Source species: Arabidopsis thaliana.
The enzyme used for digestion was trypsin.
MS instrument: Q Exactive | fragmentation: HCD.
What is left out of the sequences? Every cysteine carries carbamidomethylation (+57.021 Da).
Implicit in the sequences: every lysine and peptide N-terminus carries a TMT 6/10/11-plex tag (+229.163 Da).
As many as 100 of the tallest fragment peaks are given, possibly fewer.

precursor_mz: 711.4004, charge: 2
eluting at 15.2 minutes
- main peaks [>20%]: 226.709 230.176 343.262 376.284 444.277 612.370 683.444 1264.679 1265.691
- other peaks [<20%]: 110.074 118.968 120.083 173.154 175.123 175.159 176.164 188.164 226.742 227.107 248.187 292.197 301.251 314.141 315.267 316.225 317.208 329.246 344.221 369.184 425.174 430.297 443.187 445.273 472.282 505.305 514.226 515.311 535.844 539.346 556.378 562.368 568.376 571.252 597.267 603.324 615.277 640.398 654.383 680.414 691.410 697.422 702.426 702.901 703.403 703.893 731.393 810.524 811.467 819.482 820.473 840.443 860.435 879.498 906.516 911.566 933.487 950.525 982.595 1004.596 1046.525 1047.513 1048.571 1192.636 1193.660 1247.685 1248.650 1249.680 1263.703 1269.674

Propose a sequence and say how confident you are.
NQMQEWK [confident, 99%]

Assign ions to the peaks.
230.176 [cleaved tag], 316.225 [a_1+], 344.221 [b_1+], 376.284 [y_1+], 444.277 [a_2+], 445.273 [a_2+ 13C], 472.282 [b_2+], 562.368 [y_2+], 603.324 [b_3+], 691.410 [y_3+], 702.901 [p-NH3++], 703.403 [p-NH3++ 13C], 703.893 [p-NH3++ 13C2], 731.393 [b_4+], 819.482 [y_4+], 820.473 [y_4+ 13C], 860.435 [b_5+], 933.487 [y_5-NH3+], 950.525 [y_5+], 1046.525 [b_6+], 1047.513 [b_6+ 13C]